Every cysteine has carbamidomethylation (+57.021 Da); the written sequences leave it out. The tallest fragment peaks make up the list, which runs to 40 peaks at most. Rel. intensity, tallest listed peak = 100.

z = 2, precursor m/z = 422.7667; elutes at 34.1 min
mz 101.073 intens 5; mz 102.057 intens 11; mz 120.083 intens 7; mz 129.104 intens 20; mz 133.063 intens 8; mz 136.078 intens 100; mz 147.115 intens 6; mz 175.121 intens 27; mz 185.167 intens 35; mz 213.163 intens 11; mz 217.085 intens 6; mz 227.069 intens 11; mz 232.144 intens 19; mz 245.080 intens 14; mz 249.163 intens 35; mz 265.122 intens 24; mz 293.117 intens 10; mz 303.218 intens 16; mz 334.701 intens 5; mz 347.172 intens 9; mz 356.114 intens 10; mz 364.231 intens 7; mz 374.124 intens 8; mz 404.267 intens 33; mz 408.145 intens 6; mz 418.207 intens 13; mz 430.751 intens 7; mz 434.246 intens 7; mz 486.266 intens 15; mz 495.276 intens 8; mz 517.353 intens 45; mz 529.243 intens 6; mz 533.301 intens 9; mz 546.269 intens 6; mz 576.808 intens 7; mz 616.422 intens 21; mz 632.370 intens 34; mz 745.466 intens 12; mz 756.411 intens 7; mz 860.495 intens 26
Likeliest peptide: LVVGETVK (0.90)
PTMs: none
Error: +14.5 ppm
Precursor neutral mass: 843.519 Da
Residues the ladder does not order: L1-V2, G4-V7
Ions assigned:
mz 101.073 intens 5 <unknown>; mz 102.057 intens 11 <unknown>; mz 120.083 intens 7 <unknown>; mz 129.104 intens 20 <unknown>; mz 133.063 intens 8 <unknown>; mz 136.078 intens 100 <unknown>; mz 147.115 intens 6 <y1>; mz 175.121 intens 27 <unknown>; mz 185.167 intens 35 <a2>; mz 213.163 intens 11 <b2>; mz 217.085 intens 6 <unknown>; mz 227.069 intens 11 <unknown>; mz 232.144 intens 19 <unknown>; mz 245.080 intens 14 <unknown>; mz 249.163 intens 35 <unknown>; mz 265.122 intens 24 <unknown>; mz 293.117 intens 10 <unknown>; mz 303.218 intens 16 <unknown>; mz 334.701 intens 5 <unknown>; mz 347.172 intens 9 <unknown>; mz 356.114 intens 10 <unknown>; mz 364.231 intens 7 <unknown>; mz 374.124 intens 8 <unknown>; mz 404.267 intens 33 <unknown>; mz 408.145 intens 6 <unknown>; mz 418.207 intens 13 <unknown>; mz 430.751 intens 7 <unknown>; mz 434.246 intens 7 <unknown>; mz 486.266 intens 15 <unknown>; mz 495.276 intens 8 <unknown>; mz 517.353 intens 45 <unknown>; mz 529.243 intens 6 <unknown>; mz 533.301 intens 9 <y5>; mz 546.269 intens 6 <unknown>; mz 576.808 intens 7 <unknown>; mz 616.422 intens 21 <unknown>; mz 632.370 intens 34 <y6>; mz 745.466 intens 12 <unknown>; mz 756.411 intens 7 <unknown>; mz 860.495 intens 26 <unknown>

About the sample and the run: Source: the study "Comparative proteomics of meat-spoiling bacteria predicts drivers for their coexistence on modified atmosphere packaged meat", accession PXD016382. The enzyme used for digestion was trypsin. Fragmentation by HCD; spectra measured on Q Exactive HF-X.